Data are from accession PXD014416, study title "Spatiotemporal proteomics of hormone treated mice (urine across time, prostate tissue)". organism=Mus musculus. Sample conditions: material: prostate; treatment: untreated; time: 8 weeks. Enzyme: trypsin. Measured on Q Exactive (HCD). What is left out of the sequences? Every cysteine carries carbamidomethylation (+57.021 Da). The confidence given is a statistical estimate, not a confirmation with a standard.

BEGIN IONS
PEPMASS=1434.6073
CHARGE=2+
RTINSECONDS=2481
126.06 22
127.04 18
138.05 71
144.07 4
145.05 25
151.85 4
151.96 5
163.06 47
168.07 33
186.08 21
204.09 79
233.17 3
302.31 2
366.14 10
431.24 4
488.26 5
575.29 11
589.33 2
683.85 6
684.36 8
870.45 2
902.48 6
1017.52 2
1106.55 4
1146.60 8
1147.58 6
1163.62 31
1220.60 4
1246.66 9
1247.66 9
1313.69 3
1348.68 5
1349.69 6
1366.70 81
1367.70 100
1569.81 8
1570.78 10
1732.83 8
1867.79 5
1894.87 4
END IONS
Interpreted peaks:
oxonium HexNAc fragment	138.05
oxonium HexNAc fragment	144.07
oxonium HexNAc-2H2O	168.07
oxonium HexNAc-H2O	186.08
oxonium HexNAc	204.09
a_2	233.17
oxonium HexHexNAc	366.14
y_3	431.24
y_4	488.26
y_5	575.29
b_5	589.33
Y1²⁺	683.85
Y1²⁺ M+1	684.36
b_8	870.45
b_9	1017.52
Y0	1163.62
Y1	1366.70
Y1 M+1	1367.70
Putative IDs:
1) IFTN(+1702.58)ISGHFK picked at isotope +2: probable
PTMs: an N-glycan of composition HexNAc2Hex8 on N4; Chemical formula: C119H188N16O64; Explained intensity: 69%; Bonds covered: 5 of 9; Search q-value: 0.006; Order not fixed by the main ion series: I1-I5